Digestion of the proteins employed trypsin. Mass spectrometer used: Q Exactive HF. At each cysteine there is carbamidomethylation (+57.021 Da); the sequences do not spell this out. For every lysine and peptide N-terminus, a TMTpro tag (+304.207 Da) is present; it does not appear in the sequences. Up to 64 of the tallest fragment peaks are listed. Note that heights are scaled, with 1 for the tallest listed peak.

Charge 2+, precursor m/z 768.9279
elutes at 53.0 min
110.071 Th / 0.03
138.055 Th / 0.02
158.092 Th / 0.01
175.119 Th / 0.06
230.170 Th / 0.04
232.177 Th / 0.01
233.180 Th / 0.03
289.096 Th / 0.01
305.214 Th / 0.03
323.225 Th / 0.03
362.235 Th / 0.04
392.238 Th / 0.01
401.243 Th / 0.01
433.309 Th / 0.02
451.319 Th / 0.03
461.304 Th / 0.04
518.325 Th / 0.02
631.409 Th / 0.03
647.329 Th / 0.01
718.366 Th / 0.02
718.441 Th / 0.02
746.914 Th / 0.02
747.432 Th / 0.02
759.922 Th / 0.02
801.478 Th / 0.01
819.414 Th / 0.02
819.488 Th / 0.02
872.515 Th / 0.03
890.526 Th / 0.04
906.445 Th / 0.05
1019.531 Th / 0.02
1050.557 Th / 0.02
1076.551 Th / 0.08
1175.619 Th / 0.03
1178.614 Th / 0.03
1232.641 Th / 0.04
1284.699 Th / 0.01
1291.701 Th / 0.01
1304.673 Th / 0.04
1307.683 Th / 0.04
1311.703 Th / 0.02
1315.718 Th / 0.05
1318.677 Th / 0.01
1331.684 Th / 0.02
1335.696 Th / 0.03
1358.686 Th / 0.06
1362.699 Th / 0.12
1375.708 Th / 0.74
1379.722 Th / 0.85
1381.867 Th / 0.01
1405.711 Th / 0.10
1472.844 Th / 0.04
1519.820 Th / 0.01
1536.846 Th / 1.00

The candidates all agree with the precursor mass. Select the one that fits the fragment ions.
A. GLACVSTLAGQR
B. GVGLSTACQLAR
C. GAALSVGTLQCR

Option B, GVGLSTACQLAR. Matches (b and y ions) = 3 for A, 18 for B and 3 for C.

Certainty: near certain, 99%
Explained peaks:
- y1, 175.12
- y5, 647.33
- y6, 718.37
- y7, 819.41
- y8, 906.45
- y9, 1019.53
- y10, 1076.55
- y11, 1175.62
- b1, 362.24
- b2, 461.30
- b3, 518.33
- b4, 631.41
- b5, 718.44
- b6, 819.49
- b7, 890.53
- b8, 1050.56
- b9, 1178.61
- b10, 1291.70
- y1-NH3, 158.09
- b6-H2O, 801.48
- b7-H2O, 872.52
- a2, 433.31
- precursor-H2O++, 759.92
- precursor, 1536.85
- tag ion, 305.21